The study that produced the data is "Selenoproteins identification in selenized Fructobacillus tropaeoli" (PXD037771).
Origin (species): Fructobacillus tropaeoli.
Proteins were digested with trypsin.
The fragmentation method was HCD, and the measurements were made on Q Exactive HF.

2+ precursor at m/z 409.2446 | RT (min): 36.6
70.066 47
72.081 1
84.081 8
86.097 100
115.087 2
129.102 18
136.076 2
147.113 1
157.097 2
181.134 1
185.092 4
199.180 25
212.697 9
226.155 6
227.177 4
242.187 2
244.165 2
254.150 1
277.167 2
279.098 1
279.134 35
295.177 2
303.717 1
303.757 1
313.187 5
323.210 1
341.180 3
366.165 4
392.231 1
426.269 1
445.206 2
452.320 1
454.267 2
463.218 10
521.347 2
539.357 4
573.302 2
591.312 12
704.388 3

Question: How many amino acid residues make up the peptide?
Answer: Its length is 7 residues.

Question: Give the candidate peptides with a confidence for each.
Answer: LLKPSPY [0.98]

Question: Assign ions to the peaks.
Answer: 70.07 -> imm P; 84.08 -> imm K-NH3; 86.10 -> imm L/I; 136.08 -> imm Y; 157.10 -> internal PS-CO; 185.09 -> internal PS; 199.18 -> a(2); 226.16 -> internal KP; 227.18 -> b(2); 242.19 -> internal LK; 279.13 -> y(2); 295.18 -> internal KPS-H2O; 313.19 -> internal KPS; 366.17 -> y(3); 426.27 -> internal LKPS; 445.21 -> y(4)-H2O; 452.32 -> b(4); 463.22 -> y(4); 521.35 -> b(5)-H2O; 539.36 -> b(5); 573.30 -> y(5)-H2O; 591.31 -> y(5); 704.39 -> y(6)

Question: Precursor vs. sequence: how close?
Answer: The calculated m/z equals 409.2445; accordingly, the error equals +0.1 ppm.

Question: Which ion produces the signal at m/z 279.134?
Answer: At m/z 279.134: y(2), corresponding to the last 2 residues (PY), charge 1+.